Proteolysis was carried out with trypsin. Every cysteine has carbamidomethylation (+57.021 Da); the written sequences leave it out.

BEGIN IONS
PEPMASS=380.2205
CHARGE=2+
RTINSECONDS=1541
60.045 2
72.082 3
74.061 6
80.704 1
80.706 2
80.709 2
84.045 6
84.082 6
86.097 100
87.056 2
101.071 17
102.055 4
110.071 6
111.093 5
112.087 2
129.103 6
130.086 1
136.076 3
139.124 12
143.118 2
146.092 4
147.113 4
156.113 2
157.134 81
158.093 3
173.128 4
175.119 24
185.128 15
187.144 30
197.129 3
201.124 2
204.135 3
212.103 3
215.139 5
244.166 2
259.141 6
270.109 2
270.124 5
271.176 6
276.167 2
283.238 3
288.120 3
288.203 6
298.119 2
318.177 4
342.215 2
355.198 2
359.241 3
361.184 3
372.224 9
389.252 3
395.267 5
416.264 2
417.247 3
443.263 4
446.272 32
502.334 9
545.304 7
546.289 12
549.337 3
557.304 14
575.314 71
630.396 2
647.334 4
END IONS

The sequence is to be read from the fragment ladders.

At charge 2+, a precursor m/z of 380.2205 gives a neutral mass of 758.426 Da.

y ladder as read from the C-terminus, with water plus a proton (19.018) as the base:
y1 175.119: +156.101 = R
y2 288.203: +113.084 = L/I
y3 359.241: +71.038 = A
y4 446.272: +87.031 = S
y5 575.314: +129.042 = E
Step from the final y ion to the whole peptide (MH+): 184.12 = tentatively A + L/I, order unknown

What the steps support is <gap 184.12>ESALR; they leave the rest open. Read L as L or I.

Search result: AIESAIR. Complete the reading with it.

- AI: calculated 184.121, observed 184.12
Total: 758.429 Da calculated, 758.426 Da from the precursor.

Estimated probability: 99%
Marked peaks:
60.045,imm. S
84.045,imm. E-H2O
86.097,imm. L/I
102.055,imm. E
112.087,imm. R-NH3
157.134,a2+
158.093,y1-NH3+
175.119,y1+
185.128,b2+
270.109,int ESA-H2O
271.176,y2-NH3+
288.120,int ESA
288.203,y2+
342.215,y3-NH3+
359.241,y3+
446.272,y4+
557.304,y5-H2O+
575.314,y5+